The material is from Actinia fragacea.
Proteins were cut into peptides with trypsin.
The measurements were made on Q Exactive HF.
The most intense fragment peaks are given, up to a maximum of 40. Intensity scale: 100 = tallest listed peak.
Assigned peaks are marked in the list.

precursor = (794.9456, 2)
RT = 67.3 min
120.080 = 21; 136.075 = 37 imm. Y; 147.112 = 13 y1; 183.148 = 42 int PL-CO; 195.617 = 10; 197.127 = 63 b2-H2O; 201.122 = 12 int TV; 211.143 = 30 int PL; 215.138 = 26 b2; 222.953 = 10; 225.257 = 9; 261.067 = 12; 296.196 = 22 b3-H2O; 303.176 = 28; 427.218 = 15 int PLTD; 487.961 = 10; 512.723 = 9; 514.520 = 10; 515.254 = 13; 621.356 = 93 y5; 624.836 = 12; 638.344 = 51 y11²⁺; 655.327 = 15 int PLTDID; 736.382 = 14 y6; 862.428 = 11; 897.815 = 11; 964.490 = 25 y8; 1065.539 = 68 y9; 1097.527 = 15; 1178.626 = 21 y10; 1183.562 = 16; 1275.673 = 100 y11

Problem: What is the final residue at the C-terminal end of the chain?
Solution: Residue: lysine (K).

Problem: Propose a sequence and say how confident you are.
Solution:
1. ITVPLTDIDPYTLK 0.99

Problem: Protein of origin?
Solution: Extended synaptotagmin-2-A-like isoform X1 (LOC116301742, A0A6P8IIN0, Actinia tenebrosa), residues 300 to 313.

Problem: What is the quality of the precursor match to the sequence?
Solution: m/z calculated: 794.9453. Resulting error: +0.4 ppm.

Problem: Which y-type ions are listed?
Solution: y1, y5, y6, y8, y9, y10 and y11.